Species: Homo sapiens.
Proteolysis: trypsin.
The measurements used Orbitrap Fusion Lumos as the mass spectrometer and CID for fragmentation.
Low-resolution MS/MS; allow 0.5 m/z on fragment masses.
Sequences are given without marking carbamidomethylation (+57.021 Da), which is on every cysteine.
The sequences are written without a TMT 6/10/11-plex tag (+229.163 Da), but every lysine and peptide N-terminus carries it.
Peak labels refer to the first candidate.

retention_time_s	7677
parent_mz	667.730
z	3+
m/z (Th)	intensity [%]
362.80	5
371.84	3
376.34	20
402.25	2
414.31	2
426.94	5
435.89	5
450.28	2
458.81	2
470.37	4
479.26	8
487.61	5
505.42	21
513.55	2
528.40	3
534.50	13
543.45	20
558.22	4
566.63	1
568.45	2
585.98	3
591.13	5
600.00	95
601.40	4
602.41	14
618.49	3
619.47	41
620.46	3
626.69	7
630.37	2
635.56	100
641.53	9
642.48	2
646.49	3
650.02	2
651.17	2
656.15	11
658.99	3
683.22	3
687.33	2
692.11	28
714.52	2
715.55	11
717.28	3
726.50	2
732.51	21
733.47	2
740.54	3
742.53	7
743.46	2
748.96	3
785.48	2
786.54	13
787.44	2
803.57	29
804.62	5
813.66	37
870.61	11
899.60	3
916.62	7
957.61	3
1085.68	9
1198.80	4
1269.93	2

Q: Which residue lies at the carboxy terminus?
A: Lysine, K.

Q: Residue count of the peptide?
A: 14 residues long.

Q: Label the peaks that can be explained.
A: 376.34 [y1] | 414.31 [b2] | 458.81 [y6^2] | 470.37 [b7-H2O^2] | 479.26 [b7^2] | 505.42 [y2] | 528.40 [b3] | 534.50 [b8-H2O^2] | 543.45 [b8^2] | 600.00 [b9^2] | 601.40 [y3-H2O] | 602.41 [y3-NH3] | 619.47 [y3] | 620.46 [y3 iso1] | 635.56 [b10^2] | 641.53 [b4] | 642.48 [b4 iso1] | 692.11 [b11^2] | 715.55 [y4-NH3] | 732.51 [y4] | 733.47 [y4 iso1] | 742.53 [b5] | 743.46 [b5 iso1] | 748.96 [b12^2] | 786.54 [y5-NH3] | 787.44 [y5-NH3 iso1] | 803.57 [y5] | 813.66 [b13^2] | 870.61 [b6] | 899.60 [y6-NH3] | 916.62 [y6] | 957.61 [b7] | 1085.68 [b8] | 1198.80 [b9] | 1269.93 [b10]

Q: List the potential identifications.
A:
  LANLTQSQIALNEK (confidence 99%)

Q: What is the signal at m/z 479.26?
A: m/z 479.26 represents b7^2, namely the first 7 residues (LANLTQS), charge 2+.

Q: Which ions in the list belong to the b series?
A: b2, b3, b4, b5, b6, b7, b8, b9, b10, b11, b12 and b13.

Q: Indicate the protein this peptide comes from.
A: Eukaryotic translation initiation factor 3 subunit F (EIF3F, O00303), residues 340 to 353.

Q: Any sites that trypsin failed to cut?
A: No, none.